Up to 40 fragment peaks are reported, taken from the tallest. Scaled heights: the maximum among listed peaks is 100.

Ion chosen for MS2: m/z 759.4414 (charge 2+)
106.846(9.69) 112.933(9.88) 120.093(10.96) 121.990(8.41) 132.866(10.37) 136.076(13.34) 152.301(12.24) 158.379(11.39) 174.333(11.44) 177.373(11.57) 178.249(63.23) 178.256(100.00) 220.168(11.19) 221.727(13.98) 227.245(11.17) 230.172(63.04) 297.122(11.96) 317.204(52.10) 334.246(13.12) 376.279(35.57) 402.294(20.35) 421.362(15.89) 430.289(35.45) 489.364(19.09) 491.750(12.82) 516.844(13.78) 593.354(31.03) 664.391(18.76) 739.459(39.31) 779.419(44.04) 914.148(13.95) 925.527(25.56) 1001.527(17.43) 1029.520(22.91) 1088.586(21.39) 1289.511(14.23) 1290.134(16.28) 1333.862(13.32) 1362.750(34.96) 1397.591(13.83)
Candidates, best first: {"[TMT6plex]-SIYADSYLK[TMT6plex]": "99%"}
Formula: C65[13C]8H114N12[15N]2O20
Monoisotopic mass: 1516.8543 Da
Bonds covered: 7 of 8
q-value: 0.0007
Protein: Dihydropteroate synthase DHPS (Dhaf_2792, B8FX97)
Residues: 251-259
Order not fixed by the main ion series: S6-Y7
Matched peaks: y1 = 376.28; y2 = 489.36; y4 = 739.46; y6 = 925.53; y7 = 1088.59; b1 = 317.20; b2 = 430.29; b3 = 593.35; b4 = 664.39; b5 = 779.42; b7 = 1029.52; a2 = 402.29; a7 = 1001.53; imm Y = 136.08; intact tag = 230.17

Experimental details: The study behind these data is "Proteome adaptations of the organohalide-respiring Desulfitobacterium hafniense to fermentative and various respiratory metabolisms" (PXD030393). Organism: Desulfitobacterium hafniense DCB-2. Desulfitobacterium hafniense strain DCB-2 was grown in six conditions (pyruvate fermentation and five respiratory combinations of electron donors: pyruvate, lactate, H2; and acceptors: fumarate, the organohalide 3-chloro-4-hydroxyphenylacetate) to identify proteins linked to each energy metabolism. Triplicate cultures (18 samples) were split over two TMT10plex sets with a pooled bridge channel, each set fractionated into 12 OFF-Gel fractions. Sample conditions: strain: DCB-2; material: cells; extract: OFF-Gel peptide fraction; fraction: 10. The peptides come from proteins digested with trypsin. Instrument: Orbitrap Fusion Lumos (fragmentation by HCD).